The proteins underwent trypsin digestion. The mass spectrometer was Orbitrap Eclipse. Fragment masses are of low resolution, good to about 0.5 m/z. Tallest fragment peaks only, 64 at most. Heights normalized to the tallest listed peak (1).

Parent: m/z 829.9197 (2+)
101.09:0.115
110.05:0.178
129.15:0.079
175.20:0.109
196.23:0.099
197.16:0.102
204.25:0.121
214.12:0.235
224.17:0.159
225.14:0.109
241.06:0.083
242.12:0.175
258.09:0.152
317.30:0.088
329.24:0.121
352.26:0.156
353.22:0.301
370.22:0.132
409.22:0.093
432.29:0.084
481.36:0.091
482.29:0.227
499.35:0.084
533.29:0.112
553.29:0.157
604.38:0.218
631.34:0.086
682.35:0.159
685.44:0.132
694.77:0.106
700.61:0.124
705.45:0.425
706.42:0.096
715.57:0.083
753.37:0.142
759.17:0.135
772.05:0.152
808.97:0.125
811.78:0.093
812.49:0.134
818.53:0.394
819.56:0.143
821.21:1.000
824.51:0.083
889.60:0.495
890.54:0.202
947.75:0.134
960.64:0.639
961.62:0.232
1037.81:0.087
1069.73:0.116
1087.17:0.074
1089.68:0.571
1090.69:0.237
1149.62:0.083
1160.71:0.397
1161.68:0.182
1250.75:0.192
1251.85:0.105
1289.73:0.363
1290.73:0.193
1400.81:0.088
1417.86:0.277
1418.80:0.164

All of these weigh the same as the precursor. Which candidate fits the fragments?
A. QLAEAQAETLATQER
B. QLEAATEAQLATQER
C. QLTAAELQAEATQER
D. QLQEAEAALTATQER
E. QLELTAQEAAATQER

The answer is D.

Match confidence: 99%
Identified fragments: 101.09 is a1; 175.20 is y1; 224.17 is b2-H2O; 242.12 is b2; 352.26 is b3-H2O; 353.22 is b3-NH3; 370.22 is b3; 432.29 is y3; 481.36 is b4-H2O; 482.29 is b4-NH3; 499.35 is b4; 533.29 is y4; 553.29 is b5-NH3; 604.38 is y5; 682.35 is b6-NH3; 705.45 is y6; 706.42 is y6 isotope; 753.37 is b7-NH3; 818.53 is y7; 819.56 is y7 isotope; 821.21 is prec-H2O²⁺; 824.51 is b8-NH3; 889.60 is y8; 890.54 is y8 isotope; 960.64 is y9; 961.62 is y9 isotope; 1089.68 is y10; 1090.69 is y10 isotope; 1160.71 is y11; 1161.68 is y11 isotope; 1289.73 is y12; 1290.73 is y12 isotope; 1400.81 is y13-NH3; 1417.86 is y13; 1418.80 is y13 isotope